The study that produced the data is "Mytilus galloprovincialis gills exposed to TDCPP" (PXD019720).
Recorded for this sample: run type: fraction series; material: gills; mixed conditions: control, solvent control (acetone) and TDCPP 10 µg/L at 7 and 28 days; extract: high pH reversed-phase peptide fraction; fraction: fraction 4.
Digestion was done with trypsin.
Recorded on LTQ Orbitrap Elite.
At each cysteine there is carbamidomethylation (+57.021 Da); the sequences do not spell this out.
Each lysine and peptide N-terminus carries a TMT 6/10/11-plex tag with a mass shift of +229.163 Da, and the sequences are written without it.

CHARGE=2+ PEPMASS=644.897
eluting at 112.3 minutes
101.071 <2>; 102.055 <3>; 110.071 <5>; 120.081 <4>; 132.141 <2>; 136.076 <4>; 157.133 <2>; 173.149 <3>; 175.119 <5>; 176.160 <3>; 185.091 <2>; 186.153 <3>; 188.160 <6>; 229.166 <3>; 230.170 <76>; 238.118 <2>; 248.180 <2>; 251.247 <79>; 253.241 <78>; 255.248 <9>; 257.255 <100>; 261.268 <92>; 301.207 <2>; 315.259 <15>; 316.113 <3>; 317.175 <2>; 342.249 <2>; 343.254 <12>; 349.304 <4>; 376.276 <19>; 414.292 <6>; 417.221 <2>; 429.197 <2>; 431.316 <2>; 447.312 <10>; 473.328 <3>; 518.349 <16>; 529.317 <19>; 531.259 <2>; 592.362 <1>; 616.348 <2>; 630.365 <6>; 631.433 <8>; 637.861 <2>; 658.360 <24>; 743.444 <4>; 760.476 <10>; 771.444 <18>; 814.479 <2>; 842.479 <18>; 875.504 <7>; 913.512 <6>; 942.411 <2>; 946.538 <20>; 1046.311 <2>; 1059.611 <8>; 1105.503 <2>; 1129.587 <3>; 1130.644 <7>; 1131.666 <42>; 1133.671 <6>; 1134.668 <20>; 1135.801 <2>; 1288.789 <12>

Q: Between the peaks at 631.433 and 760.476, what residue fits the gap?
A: With a residue mass of 129.043, glutamate (E) matches the gap of 129.043.

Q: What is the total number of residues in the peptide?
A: Number of residues: 8.

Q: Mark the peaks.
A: 376.276 y1 +K, 447.312 y2 +A, 518.349 y3 +A, 631.433 y4 +L, 760.476 y5 +E, 875.504 y6 +D, 946.538 y7 +A, 343.254 b1 +I, 414.292 b2 +A, 529.317 b3 +D, 658.360 b4 +E, 771.444 b5 +L, 842.479 b6 +A, 913.512 b7 +A, 743.444 y5-NH3, 315.259 a1, 630.365 a4, 1288.789 prec, 316.113 int. ADE, 429.197 int. ADEL, 102.055 E immonium, 230.170 whole tag

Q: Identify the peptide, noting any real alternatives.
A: IADELAAK
Confidence in the match: almost certain